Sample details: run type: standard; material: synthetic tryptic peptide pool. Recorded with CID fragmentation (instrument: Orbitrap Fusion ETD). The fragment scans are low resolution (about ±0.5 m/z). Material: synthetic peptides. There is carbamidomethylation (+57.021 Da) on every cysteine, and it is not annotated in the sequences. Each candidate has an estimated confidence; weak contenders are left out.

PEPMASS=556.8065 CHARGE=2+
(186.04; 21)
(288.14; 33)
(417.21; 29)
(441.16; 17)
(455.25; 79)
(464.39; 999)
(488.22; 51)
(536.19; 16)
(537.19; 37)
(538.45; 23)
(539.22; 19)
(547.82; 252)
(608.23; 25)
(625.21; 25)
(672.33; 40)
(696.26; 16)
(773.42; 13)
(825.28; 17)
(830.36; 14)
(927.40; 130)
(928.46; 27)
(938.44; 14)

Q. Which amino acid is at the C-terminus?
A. It is arginine (R).

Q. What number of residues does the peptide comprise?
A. Length: 11 residues.

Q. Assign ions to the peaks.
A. 464.39 y9 2+; 547.82 prec-H2O 2+; 927.40 y9; 455.25 y9-H2O 2+; 488.22 y4; 672.33 y6; 537.19 b6-NH3; 288.14 y2; 417.21 y3; 928.46 y9 isotope; 625.21 b7; 608.23 b7-NH3; 186.04 b2; 441.16 b5; 825.28 b9; 536.19 b6-H2O; 696.26 b8; 938.44 b10; 773.42 y7

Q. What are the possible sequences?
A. ANPGTLAAEIR, near certain, 99%

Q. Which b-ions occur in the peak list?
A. b2, b5, b7, b8, b9 and b10.

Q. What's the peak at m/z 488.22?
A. Ion y4 is the peak at m/z 488.22: the last 4 residues (AEIR), charge 1+.

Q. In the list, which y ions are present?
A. y2, y3, y4, y6, y7 and y9.